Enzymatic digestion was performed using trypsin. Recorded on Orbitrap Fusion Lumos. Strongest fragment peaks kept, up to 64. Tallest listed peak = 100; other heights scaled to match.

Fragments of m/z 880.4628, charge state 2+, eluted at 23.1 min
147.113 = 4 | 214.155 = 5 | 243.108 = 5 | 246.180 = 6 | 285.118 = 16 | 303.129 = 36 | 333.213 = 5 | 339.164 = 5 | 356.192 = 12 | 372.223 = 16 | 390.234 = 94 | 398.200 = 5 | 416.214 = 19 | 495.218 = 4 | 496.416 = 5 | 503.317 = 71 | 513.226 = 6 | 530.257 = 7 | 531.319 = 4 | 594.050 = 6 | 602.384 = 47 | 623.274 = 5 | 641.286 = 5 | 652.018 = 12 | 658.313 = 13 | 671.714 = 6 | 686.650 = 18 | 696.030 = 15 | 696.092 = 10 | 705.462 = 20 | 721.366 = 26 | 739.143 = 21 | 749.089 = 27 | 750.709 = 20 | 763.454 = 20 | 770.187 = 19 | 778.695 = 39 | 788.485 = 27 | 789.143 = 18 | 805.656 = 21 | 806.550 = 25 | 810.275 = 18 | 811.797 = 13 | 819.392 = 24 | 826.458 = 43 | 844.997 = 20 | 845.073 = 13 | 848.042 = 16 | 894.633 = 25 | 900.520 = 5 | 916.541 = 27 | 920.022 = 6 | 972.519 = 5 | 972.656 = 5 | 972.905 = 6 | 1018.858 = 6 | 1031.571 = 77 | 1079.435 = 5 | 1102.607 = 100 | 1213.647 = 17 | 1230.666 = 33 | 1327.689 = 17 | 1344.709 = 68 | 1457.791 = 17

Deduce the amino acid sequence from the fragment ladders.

For the precursor at m/z 880.4628 in charge state 2+, the neutral mass is 1758.911 Da.

We read the y series from the C-terminus, starting from water plus a proton (19.018):
y1 147.113: +128.095 = K
y2 246.180: +99.067 = V
y3 333.213: +87.033 = S
y4 390.234: +57.021 = G
y5 503.317: +113.083 = L/I
y6 602.384: +99.067 = V
y8 788.485: +186.101 = a gap that could be S + V
y9 916.541: +128.056 = Q
y10 1031.571: +115.030 = D
y11 1102.607: +71.036 = A
y12 1230.666: +128.059 = Q
y13 1344.709: +114.043 = N
y14 1457.791: +113.082 = L/I
From the final y ion to the full peptide (MH+): 302.13 = an unresolved gap

b series (read from the N-terminus; start 1.007, a proton):
b ion 303.129: +302.122 = an unresolved gap
b ion 416.214: +113.085 = L/I
b ion 530.257: +114.043 = N
b ion 658.313: +128.056 = Q

Sequence with mass gaps: (302.122 Da)LNQADQ(186.101 Da)VLGSVK. L stands for leucine or isoleucine, which have the same mass.

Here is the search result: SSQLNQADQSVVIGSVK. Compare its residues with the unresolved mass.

302.122 = SSQ (calculated 302.123)
186.101 = SV (calculated 186.100)
Whole peptide: calculated 1758.911 Da, measured 1758.911.

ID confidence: 0.99
Identified fragments: 147.11 y1 | 243.11 int. NQ | 246.18 y2 | 285.12 b3-H2O | 303.13 b3 | 333.21 y3 | 356.19 int. QLN | 372.22 y4-H2O | 390.23 y4 | 398.20 b4-H2O | 416.21 b4 | 503.32 y5 | 513.23 b5-NH3 | 530.26 b5 | 602.38 y6 | 641.29 b6-NH3 | 658.31 b6 | 788.49 y8 | 916.54 y9 | 1031.57 y10 | 1102.61 y11 | 1213.65 y12-NH3 | 1230.67 y12 | 1327.69 y13-NH3 | 1344.71 y13 | 1457.79 y14